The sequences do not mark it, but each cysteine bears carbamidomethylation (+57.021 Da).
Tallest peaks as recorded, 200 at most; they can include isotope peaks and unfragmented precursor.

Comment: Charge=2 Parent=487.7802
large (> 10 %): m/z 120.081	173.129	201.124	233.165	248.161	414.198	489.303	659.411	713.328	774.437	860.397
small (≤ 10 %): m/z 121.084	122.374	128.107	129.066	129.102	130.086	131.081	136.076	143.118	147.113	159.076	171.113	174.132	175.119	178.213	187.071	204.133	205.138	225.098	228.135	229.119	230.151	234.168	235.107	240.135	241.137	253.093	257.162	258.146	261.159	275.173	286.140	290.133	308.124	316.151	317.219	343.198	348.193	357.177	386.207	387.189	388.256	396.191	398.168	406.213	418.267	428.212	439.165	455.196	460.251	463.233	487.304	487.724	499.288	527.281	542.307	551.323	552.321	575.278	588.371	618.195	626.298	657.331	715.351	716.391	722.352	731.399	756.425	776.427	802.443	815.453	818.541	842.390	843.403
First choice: SIDAVAGITK 99%
PTMs: none | Matched intensity: 52% | Cleavages seen: 6 of 9
Peak annotations:
int. AG: 129.066
y1-H2O: 129.102
y1-NH3: 130.086
int. AV-CO: 143.118
y1: 147.113
int. DA-CO: 159.076
int. AV: 171.113
a2: 173.129
a2 isotope: 174.132
int. DA: 187.071
b2: 201.124
int. VAG: 228.135
int. ID: 229.119
y2-H2O: 230.151
y2: 248.161
int. DAV: 286.140
b3: 316.151
int. AGIT: 343.198
int. DAVA: 357.177
b4: 387.189
y4: 418.267
y6: 588.371
y7: 659.411
y8-H2O: 756.425
y8: 774.437

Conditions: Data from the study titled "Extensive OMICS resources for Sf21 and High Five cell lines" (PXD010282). The study covers Spodoptera frugiperda and Trichoplusia ni. Sample conditions: strain: High Five; material: cells; extract: tryptic peptides, high pH reversed-phase prefractionated; method: MaxQuant Andromeda peak list, HCD FTMS. Protein digestion was performed with trypsin. Fragment peaks have been charge-reduced to 1+ wherever their charge could be determined.